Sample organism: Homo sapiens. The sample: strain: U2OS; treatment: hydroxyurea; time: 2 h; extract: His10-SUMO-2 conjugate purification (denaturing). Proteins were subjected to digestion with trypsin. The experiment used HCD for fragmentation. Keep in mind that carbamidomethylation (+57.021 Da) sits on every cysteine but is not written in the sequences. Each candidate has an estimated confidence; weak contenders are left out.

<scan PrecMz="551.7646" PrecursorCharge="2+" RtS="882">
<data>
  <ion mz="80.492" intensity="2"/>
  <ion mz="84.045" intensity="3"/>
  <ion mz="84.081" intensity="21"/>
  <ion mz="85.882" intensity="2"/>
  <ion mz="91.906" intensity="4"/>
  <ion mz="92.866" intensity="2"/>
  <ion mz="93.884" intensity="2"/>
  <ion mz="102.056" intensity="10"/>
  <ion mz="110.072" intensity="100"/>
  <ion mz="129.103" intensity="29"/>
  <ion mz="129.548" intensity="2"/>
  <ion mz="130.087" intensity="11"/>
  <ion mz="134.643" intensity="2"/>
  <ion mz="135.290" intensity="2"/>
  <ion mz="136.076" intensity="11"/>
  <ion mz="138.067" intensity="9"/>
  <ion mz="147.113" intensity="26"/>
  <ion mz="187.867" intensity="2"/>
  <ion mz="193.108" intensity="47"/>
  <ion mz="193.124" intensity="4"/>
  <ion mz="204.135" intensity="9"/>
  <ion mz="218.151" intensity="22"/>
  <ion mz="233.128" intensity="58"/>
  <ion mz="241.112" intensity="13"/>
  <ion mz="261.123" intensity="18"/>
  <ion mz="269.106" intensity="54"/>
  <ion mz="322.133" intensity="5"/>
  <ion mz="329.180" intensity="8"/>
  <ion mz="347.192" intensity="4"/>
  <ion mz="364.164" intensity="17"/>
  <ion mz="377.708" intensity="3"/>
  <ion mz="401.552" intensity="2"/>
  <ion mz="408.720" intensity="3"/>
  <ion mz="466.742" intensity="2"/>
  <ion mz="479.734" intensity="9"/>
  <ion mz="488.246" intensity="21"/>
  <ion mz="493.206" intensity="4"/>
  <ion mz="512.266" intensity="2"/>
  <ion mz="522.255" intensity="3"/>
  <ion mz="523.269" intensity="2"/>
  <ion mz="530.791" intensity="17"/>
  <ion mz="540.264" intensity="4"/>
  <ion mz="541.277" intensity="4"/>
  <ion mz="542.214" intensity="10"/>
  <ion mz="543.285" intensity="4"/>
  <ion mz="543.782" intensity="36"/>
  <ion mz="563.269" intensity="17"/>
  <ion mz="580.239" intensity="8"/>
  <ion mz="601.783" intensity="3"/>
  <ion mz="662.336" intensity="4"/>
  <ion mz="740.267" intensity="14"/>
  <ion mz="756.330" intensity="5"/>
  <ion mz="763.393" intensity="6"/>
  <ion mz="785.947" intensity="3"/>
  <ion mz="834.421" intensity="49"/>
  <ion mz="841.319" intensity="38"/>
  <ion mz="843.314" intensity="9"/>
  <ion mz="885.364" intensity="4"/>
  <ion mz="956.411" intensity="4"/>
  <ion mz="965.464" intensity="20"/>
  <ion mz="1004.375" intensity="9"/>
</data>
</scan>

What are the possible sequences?
HMATVSEEAK, 99%

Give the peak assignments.
84.045,imm(E-H2O)
84.081,imm(K-NH3)
102.056,imm(E)
110.072,imm(H)
129.103,y1-H2O
130.087,y1-NH3
147.113,y1
218.151,y2
241.112,a2
269.106,b2
322.133,b3-H2O
329.180,y3-H2O
347.192,y3
512.266,a5
522.255,b5-H2O
540.264,b5
563.269,y5
662.336,y6
756.330,b7
763.393,y7
834.421,y8
956.411,b9
965.464,y9

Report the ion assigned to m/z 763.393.
The ion at m/z 763.393 is y7, corresponding to the last 7 residues (TVSEEAK), charge 1+.

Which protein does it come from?
BCL-6 corepressor-like protein 1 (BCORL1, Q5H9F3), residues 1426 to 1435.